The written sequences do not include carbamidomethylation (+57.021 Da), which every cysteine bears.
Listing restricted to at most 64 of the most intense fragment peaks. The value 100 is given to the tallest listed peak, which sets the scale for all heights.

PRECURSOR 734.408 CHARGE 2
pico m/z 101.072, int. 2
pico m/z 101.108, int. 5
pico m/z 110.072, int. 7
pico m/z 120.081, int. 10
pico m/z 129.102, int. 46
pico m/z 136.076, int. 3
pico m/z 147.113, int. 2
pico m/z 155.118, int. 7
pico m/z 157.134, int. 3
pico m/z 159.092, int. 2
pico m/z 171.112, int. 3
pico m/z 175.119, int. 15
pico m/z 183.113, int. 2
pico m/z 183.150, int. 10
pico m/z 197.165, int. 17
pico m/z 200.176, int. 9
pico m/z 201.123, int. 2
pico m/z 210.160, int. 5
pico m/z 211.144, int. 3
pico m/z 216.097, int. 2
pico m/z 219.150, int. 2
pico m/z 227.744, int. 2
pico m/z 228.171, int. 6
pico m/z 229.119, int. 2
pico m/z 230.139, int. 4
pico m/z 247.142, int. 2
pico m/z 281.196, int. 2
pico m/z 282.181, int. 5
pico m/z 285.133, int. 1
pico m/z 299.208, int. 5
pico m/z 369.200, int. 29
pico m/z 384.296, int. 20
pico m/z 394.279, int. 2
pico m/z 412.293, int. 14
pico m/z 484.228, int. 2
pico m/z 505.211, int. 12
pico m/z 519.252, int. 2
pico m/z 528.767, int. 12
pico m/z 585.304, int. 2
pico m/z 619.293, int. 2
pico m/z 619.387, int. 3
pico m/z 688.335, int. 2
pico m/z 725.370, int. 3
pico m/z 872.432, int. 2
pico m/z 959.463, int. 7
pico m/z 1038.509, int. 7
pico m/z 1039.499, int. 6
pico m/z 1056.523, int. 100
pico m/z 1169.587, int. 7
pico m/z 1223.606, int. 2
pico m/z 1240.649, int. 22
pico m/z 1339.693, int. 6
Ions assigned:
101.072  immonium Q
101.108  a1
110.072  immonium H
120.081  immonium F
171.112  int(VA)
175.119  y1
200.176  a2
201.123  int(LD-CO)
210.160  b2-H2O
211.144  b2-NH3
228.171  b2
229.119  int(LD)
281.196  b3-H2O
282.181  b3-NH3
299.208  b3
369.200  y3
384.296  a4
394.279  b4-H2O
412.293  b4
484.228  y4
528.767  y9²⁺
585.304  y10²⁺
688.335  int(PSFQLD)
725.370  y6
872.432  y7
959.463  y8
1038.509  y9-H2O
1039.499  y9-NH3
1056.523  y9
1169.587  y10
1223.606  y11-NH3
1240.649  y11
1339.693  y12
Candidates:
1) KVALPSFQLDGHR | 0.99
PTMs: none; Elemental formula: C66H106N20O18; Backbone bonds with an ion: 10 of 12; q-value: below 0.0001; Protein: Patatin-like phospholipase family protein (MXAN_4295, Q1D4F3); Neutral mass: 1466.801 Da

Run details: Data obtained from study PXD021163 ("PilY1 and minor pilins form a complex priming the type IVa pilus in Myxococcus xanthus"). The sample is from Myxococcus xanthus DK 1622. Sample conditions: strain: DK1622 derivative. Proteins were cut into peptides with trypsin. Instrument for these spectra: Q Exactive.